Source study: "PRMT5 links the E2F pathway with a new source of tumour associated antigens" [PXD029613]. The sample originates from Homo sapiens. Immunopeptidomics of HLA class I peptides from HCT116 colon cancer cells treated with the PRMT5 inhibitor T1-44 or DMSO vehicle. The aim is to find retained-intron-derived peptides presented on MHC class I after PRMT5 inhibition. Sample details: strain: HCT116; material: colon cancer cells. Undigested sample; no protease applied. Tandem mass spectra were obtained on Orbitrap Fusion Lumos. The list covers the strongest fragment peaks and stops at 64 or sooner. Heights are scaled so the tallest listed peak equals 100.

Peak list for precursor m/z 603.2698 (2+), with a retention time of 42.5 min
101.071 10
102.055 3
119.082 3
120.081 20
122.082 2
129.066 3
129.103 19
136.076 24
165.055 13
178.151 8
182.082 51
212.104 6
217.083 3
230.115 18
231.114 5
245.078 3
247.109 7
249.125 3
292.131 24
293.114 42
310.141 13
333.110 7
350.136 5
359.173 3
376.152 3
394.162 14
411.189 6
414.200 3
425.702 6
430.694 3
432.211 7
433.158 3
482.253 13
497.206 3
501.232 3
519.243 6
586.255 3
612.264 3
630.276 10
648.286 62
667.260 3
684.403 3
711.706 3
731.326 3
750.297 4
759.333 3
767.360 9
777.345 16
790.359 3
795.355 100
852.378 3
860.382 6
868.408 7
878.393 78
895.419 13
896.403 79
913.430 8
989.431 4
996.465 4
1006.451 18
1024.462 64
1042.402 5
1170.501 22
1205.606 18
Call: KSSESEFTQY - 99%
Elemental formula: C52H76N12O21; Precursor error: +0.2 ppm; Share of listed intensity explained: 78%; Cleavages seen: 6 of 9; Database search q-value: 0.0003; Species: Homo sapiens; Precursor neutral mass: 1204.525 Da
Assigned peaks: 101.071 (imm Q) | 102.055 (imm E) | 120.081 (imm F) | 136.076 (imm Y) | 182.082 (y1+) | 212.104 (internal TQ-H2O) | 217.083 (internal SE) | 230.115 (internal TQ) | 231.114 (internal FT-H2O) | 249.125 (internal FT) | 292.131 (y2-H2O+) | 293.114 (y2-NH3+) | 310.141 (y2+) | 394.162 (y3-NH3+) | 411.189 (y3+) | 414.200 (b4-H2O+) | 432.211 (b4+) | 433.158 (internal SESE) | 501.232 (b5-H2O+) | 519.243 (b5+) | 630.276 (b6-H2O+) | 648.286 (b6+) | 767.360 (a7+) | 777.345 (b7-H2O+) | 795.355 (b7+) | 868.408 (a8+) | 878.393 (b8-H2O+) | 896.403 (b8+) | 996.465 (a9+) | 1006.451 (b9-H2O+) | 1024.462 (b9+)